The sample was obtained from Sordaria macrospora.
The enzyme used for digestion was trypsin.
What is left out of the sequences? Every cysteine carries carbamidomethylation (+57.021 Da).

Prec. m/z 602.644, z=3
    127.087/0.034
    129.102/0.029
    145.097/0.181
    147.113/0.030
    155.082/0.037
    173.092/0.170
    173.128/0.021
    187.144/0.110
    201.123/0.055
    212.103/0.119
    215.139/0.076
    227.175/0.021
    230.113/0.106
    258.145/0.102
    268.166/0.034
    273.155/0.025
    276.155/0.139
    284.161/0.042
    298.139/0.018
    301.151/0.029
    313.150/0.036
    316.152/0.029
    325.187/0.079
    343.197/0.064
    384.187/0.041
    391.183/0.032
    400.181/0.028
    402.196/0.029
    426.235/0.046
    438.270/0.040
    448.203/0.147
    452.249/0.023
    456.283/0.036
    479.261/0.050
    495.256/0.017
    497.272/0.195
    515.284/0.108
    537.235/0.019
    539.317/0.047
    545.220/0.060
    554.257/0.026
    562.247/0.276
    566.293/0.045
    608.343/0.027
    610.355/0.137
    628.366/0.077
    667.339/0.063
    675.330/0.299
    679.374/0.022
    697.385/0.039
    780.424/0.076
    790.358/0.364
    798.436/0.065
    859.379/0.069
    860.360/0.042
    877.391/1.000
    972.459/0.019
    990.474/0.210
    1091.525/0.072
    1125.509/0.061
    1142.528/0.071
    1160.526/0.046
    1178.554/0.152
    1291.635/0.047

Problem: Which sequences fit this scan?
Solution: {"ATGATLLSTLSDLNGDEK": "firm"}

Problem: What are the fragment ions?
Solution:
| m/z | ion |
|---|---|
| 129.102 | y1-H2O+ |
| 145.097 | a2+ |
| 147.113 | y1+ |
| 155.082 | b2-H2O+ |
| 173.092 | b2+ |
| 173.128 | internal LS-CO |
| 187.144 | internal TL-CO |
| 201.123 | internal LS |
| 212.103 | b3-H2O+ |
| 215.139 | internal TL |
| 227.175 | internal LL |
| 230.113 | b3+ |
| 258.145 | y2-H2O+ |
| 273.155 | a4+ |
| 276.155 | y2+ |
| 298.139 | internal LSD-H2O |
| 301.151 | b4+ |
| 316.152 | internal LSD |
| 343.197 | internal GATL |
| 384.187 | b5-H2O+ |
| 391.183 | y3+ |
| 400.181 | internal DLNG |
| 402.196 | b5+ |
| 448.203 | y4+ |
| 497.272 | b6-H2O+ |
| 515.284 | b6+ |
| 545.220 | y5-NH3+ |
| 562.247 | y5+ |
| 610.355 | b7-H2O+ |
| 628.366 | b7+ |
| 675.330 | y6+ |
| 697.385 | b8-H2O+ |
| 790.358 | y7+ |
| 798.436 | b9-H2O+ |
| 859.379 | y8-H2O+ |
| 860.360 | y8-NH3+ |
| 877.391 | y8+ |
| 972.459 | y9-H2O+ |
| 990.474 | y9+ |
| 1091.525 | y10+ |
| 1178.554 | y11+ |
| 1291.635 | y12+ |